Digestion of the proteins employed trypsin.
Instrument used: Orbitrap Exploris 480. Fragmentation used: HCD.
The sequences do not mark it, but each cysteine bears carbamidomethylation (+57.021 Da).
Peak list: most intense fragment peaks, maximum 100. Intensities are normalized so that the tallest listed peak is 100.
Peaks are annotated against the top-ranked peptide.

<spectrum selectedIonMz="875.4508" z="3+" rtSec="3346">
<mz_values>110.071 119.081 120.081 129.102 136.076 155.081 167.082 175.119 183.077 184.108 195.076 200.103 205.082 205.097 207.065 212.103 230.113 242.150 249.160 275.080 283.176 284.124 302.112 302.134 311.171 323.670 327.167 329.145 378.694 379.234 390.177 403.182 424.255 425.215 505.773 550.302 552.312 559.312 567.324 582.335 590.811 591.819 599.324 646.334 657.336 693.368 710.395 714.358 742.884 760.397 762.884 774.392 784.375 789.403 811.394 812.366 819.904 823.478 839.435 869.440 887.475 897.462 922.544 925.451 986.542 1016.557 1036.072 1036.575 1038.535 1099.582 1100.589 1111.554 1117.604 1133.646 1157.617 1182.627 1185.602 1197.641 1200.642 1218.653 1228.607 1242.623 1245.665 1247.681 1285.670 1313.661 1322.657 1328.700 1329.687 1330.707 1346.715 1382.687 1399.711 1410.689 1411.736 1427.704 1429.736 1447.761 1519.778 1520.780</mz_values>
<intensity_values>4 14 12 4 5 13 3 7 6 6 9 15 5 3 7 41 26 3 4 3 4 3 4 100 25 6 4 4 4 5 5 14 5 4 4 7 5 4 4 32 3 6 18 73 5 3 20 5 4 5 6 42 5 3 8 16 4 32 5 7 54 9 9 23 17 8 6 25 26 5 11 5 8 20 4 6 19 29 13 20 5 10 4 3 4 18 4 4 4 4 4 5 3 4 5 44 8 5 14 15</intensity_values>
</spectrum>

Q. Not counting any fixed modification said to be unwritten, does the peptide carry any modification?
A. Yes, it carries oxidation on M20.

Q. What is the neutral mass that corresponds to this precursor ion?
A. In daltons, 2623.331, from (m/z − 1.00728) × 3.

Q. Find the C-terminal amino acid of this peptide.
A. Arginine, symbol R.

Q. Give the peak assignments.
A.
y1 175.119
y5 646.334
y5^2+ 323.670
y6 774.392
y7 887.475
y8 986.542
y9 1100.589
y10 1197.641
y10^2+ 599.324
b2 200.103
b3 329.145
b7 812.366
b8 925.451
b9 1038.535
b10 1185.602
b11 1242.623
b12 1313.661
b12^2+ 657.336
b13 1427.704
b13^2+ 714.358
b14^2+ 762.884
b15^2+ 819.904
b16^2+ 869.440
y5-CH4SO 582.335
y6-CH4SO 710.395
y7-CH4SO 823.478
y8-CH4SO 922.544
y10-CH4SO 1133.646
y10-CH4SO^2+ 567.324
y10-NH3^2+ 590.811
y11-CH4SO 1247.681
b2-NH3 183.077
b13-NH3 1410.689
b15-NH3^2+ 811.394
a7 784.375
a8 897.462
a12 1285.670
a13 1399.711
int. NP-CO 184.108
int. FG 205.097
int. NP 212.103
int. IQ 242.150
int. PNV 311.171
int. FGAN 390.177
int. PNVI 424.255
int. NPNV 425.215
int. PNVIQ 552.312
imm(H) 110.071
imm(F) 120.081

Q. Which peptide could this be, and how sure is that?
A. {"AQEQFAHLLFGANPNVIQPM[+15.9949]NIR": 0.99}

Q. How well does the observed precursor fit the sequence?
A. Taking 875.4516 as the calculated m/z, the error equals -0.9 ppm.

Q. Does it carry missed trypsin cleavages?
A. No missed cleavages.